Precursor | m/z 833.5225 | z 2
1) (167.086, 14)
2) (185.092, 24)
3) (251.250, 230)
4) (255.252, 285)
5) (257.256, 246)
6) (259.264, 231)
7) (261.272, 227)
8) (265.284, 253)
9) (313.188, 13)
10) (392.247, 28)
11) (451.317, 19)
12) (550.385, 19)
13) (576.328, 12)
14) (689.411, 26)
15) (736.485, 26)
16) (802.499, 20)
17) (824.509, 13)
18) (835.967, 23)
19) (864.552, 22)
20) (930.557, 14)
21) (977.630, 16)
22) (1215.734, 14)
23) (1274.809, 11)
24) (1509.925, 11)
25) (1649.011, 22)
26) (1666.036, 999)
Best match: [TMTpro]-SPSLLQSVVK[TMTpro]
How sure: 90%
Modified residues: a TMTpro tag on the N-terminus and a TMTpro tag on K10
Elemental formula: C63[13C]14H134N14[15N]4O21
Share of listed intensity explained: 44%
Bond coverage: 7 of 9
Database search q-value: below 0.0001
Fragment annotation: 451.317 -> y1, 550.385 -> y2, 736.485 -> y4, 864.552 -> y5, 977.630 -> y6, 1274.809 -> y9, 392.247 -> b1, 576.328 -> b3, 689.411 -> b4, 802.499 -> b5, 930.557 -> b6, 1215.734 -> b9, 824.509 -> prec-H2O++, 1666.036 -> prec

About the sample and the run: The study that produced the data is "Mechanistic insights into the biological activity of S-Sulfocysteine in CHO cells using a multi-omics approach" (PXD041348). The sample was sourced from Cricetulus griseus. Recorded for this sample: run type: fraction series; strain: CHO-K1 GS; material: cells; extract: tryptic peptides, high pH reversed-phase fraction; fraction: fraction 4. Proteins were cut into peptides with trypsin. The mass spectrometer used for acquisition was timsTOF Pro.